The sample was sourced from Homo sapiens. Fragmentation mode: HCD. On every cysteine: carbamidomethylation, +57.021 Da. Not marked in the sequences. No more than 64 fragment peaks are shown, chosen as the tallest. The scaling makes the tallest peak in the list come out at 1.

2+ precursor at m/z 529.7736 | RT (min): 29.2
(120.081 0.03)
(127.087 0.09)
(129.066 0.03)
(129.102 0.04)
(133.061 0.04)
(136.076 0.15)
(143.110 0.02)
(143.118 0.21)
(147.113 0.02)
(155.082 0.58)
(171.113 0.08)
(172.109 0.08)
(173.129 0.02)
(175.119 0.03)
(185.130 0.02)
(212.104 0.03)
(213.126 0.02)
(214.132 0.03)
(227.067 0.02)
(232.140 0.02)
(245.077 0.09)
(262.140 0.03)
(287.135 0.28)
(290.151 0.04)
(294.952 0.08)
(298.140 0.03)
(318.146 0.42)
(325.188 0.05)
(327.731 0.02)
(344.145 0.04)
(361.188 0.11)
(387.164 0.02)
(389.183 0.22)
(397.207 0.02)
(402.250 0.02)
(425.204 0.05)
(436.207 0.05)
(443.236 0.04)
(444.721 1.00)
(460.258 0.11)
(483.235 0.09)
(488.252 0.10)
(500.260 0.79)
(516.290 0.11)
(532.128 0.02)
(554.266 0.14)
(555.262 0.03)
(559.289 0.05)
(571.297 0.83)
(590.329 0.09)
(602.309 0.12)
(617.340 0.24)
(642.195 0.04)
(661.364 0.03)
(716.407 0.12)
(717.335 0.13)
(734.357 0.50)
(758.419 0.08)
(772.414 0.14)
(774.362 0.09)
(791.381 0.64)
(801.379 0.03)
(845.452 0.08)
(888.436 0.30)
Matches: {"GLPGYAGRPGN": "99%"}
PTMs: none
Elemental formula: C46H71N15O14
Monoisotopic mass: 1057.5305 Da
Error: +2.0 ppm
Cleavages seen: 8 of 10
From protein: Macrophage scavenger receptor types I and II (MSR1, P21757)
Location: 318-328
Observed mass: 1057.533 Da
Stretches of unproven order: G1-L2, P9-G10
Interpreted peaks: 133.061 y1, 287.135 y3, 443.236 y4, 500.260 y5, 571.297 y6, 734.357 y7, 791.381 y8, 888.436 y9, 444.721 y9 2+, 171.113 b2, 325.188 b4, 488.252 b5, 559.289 b6, 772.414 b8, 483.235 y5-NH3, 554.266 y6-NH3, 717.335 y7-NH3, 774.362 y8-NH3, 436.207 y9-NH3 2+, 143.118 a2, 460.258 a5, 127.087 internal PG-CO, 129.066 internal AG, 155.082 internal PG, 214.132 internal GR, 318.146 internal PGY, 389.183 internal PGYA, 602.309 internal PGYAGR, 136.076 imm Y